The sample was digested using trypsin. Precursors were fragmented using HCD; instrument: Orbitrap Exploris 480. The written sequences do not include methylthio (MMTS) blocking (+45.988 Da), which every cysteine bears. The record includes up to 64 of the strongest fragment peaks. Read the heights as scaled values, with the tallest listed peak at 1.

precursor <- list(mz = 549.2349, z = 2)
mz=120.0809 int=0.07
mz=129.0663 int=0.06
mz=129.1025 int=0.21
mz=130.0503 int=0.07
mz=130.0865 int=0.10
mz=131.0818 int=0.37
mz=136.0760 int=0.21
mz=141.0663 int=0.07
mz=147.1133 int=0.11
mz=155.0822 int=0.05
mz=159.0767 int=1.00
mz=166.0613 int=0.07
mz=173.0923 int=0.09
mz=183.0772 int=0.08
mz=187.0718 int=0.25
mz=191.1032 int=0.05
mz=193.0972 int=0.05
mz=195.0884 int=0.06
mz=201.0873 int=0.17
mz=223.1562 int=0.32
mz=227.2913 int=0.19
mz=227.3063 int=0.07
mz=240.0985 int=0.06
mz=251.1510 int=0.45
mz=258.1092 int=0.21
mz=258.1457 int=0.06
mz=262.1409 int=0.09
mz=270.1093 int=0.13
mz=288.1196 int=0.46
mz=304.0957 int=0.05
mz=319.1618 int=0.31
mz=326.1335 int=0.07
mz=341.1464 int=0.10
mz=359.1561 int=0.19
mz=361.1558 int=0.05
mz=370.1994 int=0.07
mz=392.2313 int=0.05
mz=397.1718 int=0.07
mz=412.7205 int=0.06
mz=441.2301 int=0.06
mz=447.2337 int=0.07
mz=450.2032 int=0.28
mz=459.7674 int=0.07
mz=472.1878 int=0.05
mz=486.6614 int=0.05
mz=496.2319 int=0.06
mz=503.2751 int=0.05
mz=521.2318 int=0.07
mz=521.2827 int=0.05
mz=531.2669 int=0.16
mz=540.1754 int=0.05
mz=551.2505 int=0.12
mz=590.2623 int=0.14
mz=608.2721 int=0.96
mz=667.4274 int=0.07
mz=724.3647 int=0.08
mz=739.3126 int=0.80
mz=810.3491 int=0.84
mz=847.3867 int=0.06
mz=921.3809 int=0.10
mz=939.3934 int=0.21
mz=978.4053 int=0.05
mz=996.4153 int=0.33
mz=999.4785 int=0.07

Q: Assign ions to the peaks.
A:
129.1025	y1-H2O
130.0865	y1-NH3
131.0818	a2
141.0663	b2-H2O
147.1133	y1
159.0767	b2
173.0923	internal EA-CO
183.0772	internal EA-H2O
187.0718	internal GE
201.0873	internal EA
240.0985	internal GEA-H2O
258.1092	internal GEA
262.1409	y2
270.1093	b3-H2O
288.1196	b3
304.0957	internal MGD
319.1618	y3
341.1464	b4-H2O
359.1561	b4
361.1558	y7-H2O++
450.2032	y4
472.1878	b5-H2O
551.2505	y5
590.2623	y6-H2O
608.2721	y6
739.3126	y7
810.3491	y8
921.3809	y9-H2O
939.3934	y9
978.4053	y10-H2O
996.4153	y10

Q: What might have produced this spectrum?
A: {"TGEAMGTMGDK": "99%"}

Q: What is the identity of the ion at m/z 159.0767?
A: The peak at m/z 159.0767 belongs to b2, i.e. the first 2 residues (TG), charge 1+.

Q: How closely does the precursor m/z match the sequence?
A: Using the theoretical m/z of 549.2337, one obtains an error of +2.1 ppm.

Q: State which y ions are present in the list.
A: y1, y2, y3, y4, y5, y6, y7, y8, y9 and y10.